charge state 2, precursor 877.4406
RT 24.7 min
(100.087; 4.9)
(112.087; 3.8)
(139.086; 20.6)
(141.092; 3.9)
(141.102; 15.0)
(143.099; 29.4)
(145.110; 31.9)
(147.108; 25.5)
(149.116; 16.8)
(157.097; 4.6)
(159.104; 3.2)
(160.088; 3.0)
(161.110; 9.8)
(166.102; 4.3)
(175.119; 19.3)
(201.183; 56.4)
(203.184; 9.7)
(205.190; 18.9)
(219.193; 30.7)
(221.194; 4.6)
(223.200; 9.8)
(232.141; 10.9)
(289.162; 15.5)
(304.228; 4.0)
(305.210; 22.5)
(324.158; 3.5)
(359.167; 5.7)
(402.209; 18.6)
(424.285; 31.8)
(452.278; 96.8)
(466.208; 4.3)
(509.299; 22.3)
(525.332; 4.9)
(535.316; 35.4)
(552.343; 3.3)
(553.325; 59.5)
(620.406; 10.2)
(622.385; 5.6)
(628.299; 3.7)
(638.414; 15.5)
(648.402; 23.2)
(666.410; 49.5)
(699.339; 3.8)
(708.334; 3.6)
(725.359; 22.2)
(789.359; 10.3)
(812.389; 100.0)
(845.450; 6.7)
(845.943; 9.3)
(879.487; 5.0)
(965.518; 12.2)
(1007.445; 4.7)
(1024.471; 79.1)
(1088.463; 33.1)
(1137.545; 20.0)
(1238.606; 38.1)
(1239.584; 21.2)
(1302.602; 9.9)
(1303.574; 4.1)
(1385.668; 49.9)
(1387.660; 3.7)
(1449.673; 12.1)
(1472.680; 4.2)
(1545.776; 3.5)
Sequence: (itraq8)-FTLPDSPPESM(ox)GR
Chance of being right: 0.99
Molecular formula: C69[13C]7H120N19[15N]O25S
Monoisotopic mass: 1752.8659 Da
Precursor mass error: +0.4 ppm
Matched intensity: 56%
Cleavages seen: 7 of 12
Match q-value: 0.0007
Annotation:
imm(R-NH3): 112.087
y1: 175.119
y2: 232.141
intact tag: 305.210
y4-CH4SO: 402.209
a1: 424.285
b1: 452.278
y4: 466.208
a2: 525.332
b2-H2O: 535.316
b2: 553.325
y6-CH4SO: 628.299
a3: 638.414
b3-H2O: 648.402
b3: 666.410
y7-CH4SO: 725.359
y7: 789.359
y8-CH4SO: 812.389
b6: 965.518
y10-CH4SO: 1024.471
y10: 1088.463
y11-CH4SO: 1137.545
y12: 1302.602

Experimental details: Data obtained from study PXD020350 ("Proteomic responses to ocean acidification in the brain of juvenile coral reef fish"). This sample is of Acanthochromis polyacanthus origin. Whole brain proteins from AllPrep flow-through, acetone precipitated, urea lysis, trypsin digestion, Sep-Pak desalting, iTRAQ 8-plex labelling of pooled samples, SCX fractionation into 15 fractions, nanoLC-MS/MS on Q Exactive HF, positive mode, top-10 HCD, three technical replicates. Experimental condition: material: whole brain; time: juvenile, 5 weeks old; extract: protein, tryptic peptides, SCX fractionated; mixed channels: control and elevated CO2 (short-term, long-term, inter-generational) for sensitive and tolerant parental phenotypes. Proteins were digested with trypsin. The instrument was Q Exactive HF.